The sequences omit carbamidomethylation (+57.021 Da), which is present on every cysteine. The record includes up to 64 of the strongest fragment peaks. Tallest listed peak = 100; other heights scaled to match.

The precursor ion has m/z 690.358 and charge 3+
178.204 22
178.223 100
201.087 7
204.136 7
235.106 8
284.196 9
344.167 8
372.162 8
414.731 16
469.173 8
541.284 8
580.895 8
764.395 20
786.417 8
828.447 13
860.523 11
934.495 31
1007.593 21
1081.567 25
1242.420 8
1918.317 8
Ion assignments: 764.395 y6 | 934.495 y8 | 1081.567 y9 | 541.284 y9^2+ | 201.087 b2
Proposed sequence: EAMTDIITLFGLSSNSK(+114.04)K
P(correct): 0.55
Runners-up: something unlisted (0.45)
Precursor neutral mass: 2068.052 Da

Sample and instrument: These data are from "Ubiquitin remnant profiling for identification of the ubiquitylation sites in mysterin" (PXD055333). Sampled organism(s): Homo sapiens. Sample details: strain: HEK293T; material: cells; extract: K-ε-GG ubiquitin remnant peptide enrichment. Digestion enzyme: trypsin. The instrument was Orbitrap Fusion Lumos, and the fragmentation method was HCD.